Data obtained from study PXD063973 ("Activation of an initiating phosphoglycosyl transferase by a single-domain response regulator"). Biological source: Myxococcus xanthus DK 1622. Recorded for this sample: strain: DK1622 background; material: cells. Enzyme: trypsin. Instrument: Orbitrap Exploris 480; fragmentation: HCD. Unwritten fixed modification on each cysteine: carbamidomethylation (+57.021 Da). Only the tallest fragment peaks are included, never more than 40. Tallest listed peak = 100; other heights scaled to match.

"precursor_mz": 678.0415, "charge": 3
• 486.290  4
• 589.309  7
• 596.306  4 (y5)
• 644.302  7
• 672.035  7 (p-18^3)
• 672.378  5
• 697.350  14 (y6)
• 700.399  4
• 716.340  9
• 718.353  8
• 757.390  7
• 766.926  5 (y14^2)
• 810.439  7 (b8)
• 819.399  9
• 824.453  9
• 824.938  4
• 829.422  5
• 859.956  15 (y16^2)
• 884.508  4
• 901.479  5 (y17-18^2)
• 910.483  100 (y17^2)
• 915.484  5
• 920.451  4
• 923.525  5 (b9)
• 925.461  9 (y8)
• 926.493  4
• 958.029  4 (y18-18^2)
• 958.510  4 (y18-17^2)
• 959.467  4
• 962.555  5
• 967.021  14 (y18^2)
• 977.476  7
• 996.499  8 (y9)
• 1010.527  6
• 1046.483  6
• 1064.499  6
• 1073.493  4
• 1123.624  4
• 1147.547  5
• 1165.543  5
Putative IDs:
- VLTADRPGLLADITNTFSK | firm, 99%
Modified residues: none
Chemical formula: C90H150N24O29
Precursor mass error: +1.3 ppm
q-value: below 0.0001
Residues whose order the peaks leave open: A4-D5, R6-G8, D12-I13, N15-K19